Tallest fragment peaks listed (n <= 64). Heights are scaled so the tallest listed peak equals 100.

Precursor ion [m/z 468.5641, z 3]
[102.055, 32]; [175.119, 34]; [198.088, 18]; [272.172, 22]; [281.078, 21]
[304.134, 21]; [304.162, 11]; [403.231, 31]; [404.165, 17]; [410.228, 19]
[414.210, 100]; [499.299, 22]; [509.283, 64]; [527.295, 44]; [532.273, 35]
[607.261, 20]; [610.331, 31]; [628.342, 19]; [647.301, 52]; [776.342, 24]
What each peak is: y1 = 175.119 | y2 = 304.162 | y3 = 403.231 | y4 = 532.273 | y5 = 647.301 | y6 = 776.342 | b4 = 414.210 | b5 = 527.295 | b6 = 628.342 | b5-H2O = 509.283 | b6-H2O = 610.331 | a5 = 499.299 | immonium E = 102.055
Candidate sequences: {"RAGELTEDEVER": "firm"}
Modified residues: none | Theoretical neutral mass: 1402.6688 Da | Protein match: Small ribosomal subunit protein uS13 (RPS18, P62269) | Protein positions: 55-66 | Species: Homo sapiens | Precursor neutral mass: 1402.670 Da

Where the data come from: Source organism: Homo sapiens. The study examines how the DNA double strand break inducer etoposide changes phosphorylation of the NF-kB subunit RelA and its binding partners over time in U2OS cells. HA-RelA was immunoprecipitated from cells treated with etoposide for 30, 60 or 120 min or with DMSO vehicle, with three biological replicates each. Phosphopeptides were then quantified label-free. The sample: strain: U2OS; material: cells; genotype: stable HA-RelA expression; treatment: etoposide; dose: 50 µM; time: 120 min; medium: DMEM with 10% FBS; extract: anti-HA RelA immunoprecipitation, TiO2 phosphopeptide enrichment. Proteins were digested with trypsin. Spectra were recorded on Q Exactive HF using HCD fragmentation.